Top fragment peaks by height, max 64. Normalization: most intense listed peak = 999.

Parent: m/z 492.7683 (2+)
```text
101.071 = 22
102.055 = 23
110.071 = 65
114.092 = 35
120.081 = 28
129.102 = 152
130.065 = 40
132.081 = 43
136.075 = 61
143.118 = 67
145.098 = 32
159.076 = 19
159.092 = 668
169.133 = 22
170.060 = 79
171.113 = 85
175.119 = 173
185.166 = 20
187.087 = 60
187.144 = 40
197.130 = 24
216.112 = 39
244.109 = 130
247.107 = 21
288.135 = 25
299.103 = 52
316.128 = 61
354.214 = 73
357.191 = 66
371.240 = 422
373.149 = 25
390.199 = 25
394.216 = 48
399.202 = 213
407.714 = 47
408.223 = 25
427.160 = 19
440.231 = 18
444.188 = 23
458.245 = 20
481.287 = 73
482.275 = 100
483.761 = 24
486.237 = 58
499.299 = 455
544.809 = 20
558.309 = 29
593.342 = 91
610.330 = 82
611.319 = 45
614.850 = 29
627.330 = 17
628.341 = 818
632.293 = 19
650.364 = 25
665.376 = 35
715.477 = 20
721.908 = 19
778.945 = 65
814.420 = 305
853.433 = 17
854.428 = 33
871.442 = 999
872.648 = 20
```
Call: LGWEQPVR (prob. 0.99)
PTMs: none | Theoretical neutral mass: 983.5189 Da | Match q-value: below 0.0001 | Protein: 4-hydroxy-3-methylbut-2-en-1-yl diphosphate synthase (flavodoxin) (ispG, B2UKT9) | Observed mass: 983.522 Da
Peak assignments: 175.119 [y1], 371.240 [y3], 499.299 [y4], 628.341 [y5], 814.420 [y6], 407.714 [y6++], 871.442 [y7], 171.113 [b2], 357.191 [b3], 486.237 [b4], 354.214 [y3-NH3], 481.287 [y4-H2O], 482.275 [y4-NH3], 610.330 [y5-H2O], 611.319 [y5-NH3], 399.202 [y6-NH3++], 853.433 [y7-H2O], 143.118 [a2], 483.761 [parent-H2O++], 169.133 [int. PV-CO], 197.130 [int. PV], 216.112 [int. GW-CO], 244.109 [int. GW], 288.135 [int. WE-CO], 316.128 [int. WE], 373.149 [int. GWE], 444.188 [int. WEQ], 101.071 [Imm-Q], 102.055 [Imm-E], 159.092 [Imm-W]

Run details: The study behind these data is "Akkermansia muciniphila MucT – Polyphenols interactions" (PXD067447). Species sampled: Akkermansia muciniphila ATCC BAA-835. Recorded for this sample: strain: MucT (ATCC BAA-835); material: cells; medium: basal medium; treatment: vehicle control; time: 12 h. Digest: trypsin. These are HCD spectra acquired on Orbitrap Exploris 480.